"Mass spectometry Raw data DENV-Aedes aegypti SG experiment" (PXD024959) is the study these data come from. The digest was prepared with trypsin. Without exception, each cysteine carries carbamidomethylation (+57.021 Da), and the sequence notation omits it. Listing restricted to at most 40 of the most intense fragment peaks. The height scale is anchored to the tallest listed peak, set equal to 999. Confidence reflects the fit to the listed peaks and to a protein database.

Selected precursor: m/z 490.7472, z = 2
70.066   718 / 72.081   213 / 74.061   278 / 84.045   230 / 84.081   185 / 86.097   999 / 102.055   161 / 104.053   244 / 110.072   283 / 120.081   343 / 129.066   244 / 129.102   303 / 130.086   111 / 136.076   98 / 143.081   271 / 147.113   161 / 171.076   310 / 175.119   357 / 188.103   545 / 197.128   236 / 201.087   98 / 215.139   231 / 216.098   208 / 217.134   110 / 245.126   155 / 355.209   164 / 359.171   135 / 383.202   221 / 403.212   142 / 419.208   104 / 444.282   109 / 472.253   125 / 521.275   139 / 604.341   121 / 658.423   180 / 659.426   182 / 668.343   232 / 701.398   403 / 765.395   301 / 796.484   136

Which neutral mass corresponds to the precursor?
Neutral mass = 2 × (m/z − 1.00728) = 979.480 Da.

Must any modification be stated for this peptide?
Yes, this peptide has oxidation on M6.

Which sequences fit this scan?
NTPFNM[+15.9949]LK, probability 98%

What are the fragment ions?
70.066: P immonium
74.061: T immonium
84.081: K-NH3 immonium
86.097: L/I immonium
104.053: M immonium
120.081: F immonium
129.102: y1-H2O
130.086: y1-NH3
147.113: y1
188.103: a2
216.098: b2
359.171: int. PFN
383.202: y6²⁺
521.275: y4
604.341: y5-CH4SO
668.343: y5
701.398: y6-CH4SO
765.395: y6

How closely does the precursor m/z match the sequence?
The m/z should be 490.7471 in theory, so the error is +0.1 ppm.

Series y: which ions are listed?
y1, y4, y5 and y6.